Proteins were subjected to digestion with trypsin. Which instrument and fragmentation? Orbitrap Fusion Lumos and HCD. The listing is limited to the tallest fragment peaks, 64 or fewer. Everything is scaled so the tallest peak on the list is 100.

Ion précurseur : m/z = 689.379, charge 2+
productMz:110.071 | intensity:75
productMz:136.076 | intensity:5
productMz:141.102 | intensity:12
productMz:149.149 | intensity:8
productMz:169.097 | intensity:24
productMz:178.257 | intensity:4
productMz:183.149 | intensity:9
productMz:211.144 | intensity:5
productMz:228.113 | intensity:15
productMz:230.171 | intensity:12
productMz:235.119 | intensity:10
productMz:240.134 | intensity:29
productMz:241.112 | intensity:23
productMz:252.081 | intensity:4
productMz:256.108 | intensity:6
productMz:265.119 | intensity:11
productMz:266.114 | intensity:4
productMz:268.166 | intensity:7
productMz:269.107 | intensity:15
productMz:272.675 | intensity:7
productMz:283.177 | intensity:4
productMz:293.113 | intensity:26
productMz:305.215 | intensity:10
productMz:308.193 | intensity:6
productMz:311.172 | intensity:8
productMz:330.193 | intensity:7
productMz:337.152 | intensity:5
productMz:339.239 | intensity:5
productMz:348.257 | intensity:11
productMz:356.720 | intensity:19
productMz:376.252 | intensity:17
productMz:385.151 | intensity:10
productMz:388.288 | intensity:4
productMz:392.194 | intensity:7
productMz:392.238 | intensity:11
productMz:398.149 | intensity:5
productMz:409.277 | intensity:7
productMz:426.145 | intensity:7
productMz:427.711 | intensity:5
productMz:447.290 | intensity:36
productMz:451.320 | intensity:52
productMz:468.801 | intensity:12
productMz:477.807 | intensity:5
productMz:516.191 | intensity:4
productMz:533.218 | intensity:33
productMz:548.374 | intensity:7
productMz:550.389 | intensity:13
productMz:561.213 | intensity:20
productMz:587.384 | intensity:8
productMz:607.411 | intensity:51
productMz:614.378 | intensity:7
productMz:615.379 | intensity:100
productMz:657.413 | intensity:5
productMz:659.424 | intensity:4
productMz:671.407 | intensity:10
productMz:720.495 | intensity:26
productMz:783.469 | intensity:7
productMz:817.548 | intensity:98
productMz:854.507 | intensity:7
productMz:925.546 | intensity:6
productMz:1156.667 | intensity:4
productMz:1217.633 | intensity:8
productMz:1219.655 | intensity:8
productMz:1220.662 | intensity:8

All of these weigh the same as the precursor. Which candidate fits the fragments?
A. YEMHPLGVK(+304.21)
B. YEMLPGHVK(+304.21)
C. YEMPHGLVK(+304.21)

A (YEMHPLGVK(+304.21)).

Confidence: confident
Annotated peaks:
H immonium 110.071
Y immonium 136.076
a2 265.119
int. PLG 268.166
b2 293.113
intact tag 305.215
int. EMH 398.149
y5^2+ 409.277
y1 451.320
y6^2+ 477.807
a4 533.218
y2 550.389
b4 561.213
y3 607.411
y4 720.495
y5 817.548